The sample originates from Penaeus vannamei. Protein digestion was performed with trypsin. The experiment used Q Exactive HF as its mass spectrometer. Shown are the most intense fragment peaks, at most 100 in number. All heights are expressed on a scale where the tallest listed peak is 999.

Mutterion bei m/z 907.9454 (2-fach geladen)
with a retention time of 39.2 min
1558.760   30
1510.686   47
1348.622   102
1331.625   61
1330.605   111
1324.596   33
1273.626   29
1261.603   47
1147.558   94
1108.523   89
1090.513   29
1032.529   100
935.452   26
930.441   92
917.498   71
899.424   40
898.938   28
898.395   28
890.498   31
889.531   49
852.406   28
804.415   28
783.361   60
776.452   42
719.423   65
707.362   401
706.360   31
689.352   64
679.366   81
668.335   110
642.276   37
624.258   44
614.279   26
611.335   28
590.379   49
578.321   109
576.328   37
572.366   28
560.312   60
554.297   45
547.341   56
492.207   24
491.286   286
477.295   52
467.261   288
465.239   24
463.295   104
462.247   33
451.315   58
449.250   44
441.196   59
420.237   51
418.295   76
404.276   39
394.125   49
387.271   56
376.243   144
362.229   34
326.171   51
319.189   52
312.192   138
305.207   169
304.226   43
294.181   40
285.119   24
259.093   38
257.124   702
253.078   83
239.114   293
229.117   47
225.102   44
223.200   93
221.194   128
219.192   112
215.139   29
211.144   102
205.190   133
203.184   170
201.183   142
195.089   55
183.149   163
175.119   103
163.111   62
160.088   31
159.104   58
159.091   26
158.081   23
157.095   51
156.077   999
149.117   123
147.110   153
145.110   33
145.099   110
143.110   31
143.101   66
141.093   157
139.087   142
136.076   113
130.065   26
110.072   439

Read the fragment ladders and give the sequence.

From precursor m/z 907.9454 and charge 2+, the neutral mass comes to 1813.876 Da.

y series | from C-terminus | start H2O + H+ (19.018):
y1 156.077: +137.059 = H
y2 257.124: +101.047 = T
y4 467.261: +210.137 = a mass that would fit L/I + P
y5 554.297: +87.036 = S
y? 668.335: +114.038 = tentatively N, or G + G
y? 783.361: +115.026 = D
y? 898.395: +115.034 = D
y? 1108.523: +210.128 = a mass that would fit L/I + P
y? 1324.596: +216.073 = a mass that would fit D + T, or E + S
Last y ion to MH+: 490.29 = W with the terminal +304.21

Reading the b ions from the N-terminus, with a proton (1.007) as the start:
b1 491.286: +490.279 = W with the terminal +304.21
b2 578.321: +87.035 = S
b3 707.362: +129.041 = E
b4 804.415: +97.053 = P
b5 917.498: +113.083 = L/I
b6 1032.529: +115.031 = D
b7 1147.558: +115.029 = D
b? 1261.603: +114.045 = tentatively N, or G + G
b? 1348.622: +87.019 = S
b? 1558.760: +210.138 = a mass that would fit L/I + P
Difference between MH+ less water and the last b ion: 238.11 = a mass that would fit H + T

Reading, N- to C-terminus: [+304.2054]-WSEPLDD[gap 114.045]S[gap 210.138]TH (unresolved stretches are given as masses). Leu and Ile weigh the same, so both are written L.

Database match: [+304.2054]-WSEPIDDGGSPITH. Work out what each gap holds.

- GG: calculated 114.043, observed 114.045
- PI: calculated 210.137, observed 210.138
Peptide mass: 1813.879 Da (calculated).

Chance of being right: 0.99
Assigned peaks: 110.072 imm(H); 156.077 y1; 159.091 imm(W); 183.149 int PI-CO; 211.144 int PI; 215.139 int IT; 229.117 int ID; 239.114 y2-H2O; 257.124 y2; 294.181 int PIT-H2O; 312.192 int PIT; 326.171 int PID; 441.196 int PIDD; 449.250 y4-H2O; 463.295 a1; 467.261 y4; 491.286 b1; 554.297 y5; 560.312 b2-H2O; 578.321 b2; 668.335 y7; 679.366 a3; 689.352 b3-H2O; 707.362 b3; 783.361 y8; 804.415 b4; 898.395 y9; 898.938 precursor-H2O++; 899.424 precursor-NH3++; 917.498 b5; 1032.529 b6; 1090.513 y11-H2O; 1108.523 y11; 1147.558 b7; 1261.603 b9; 1324.596 y13; 1330.605 b10-H2O; 1348.622 b10; 1558.760 b12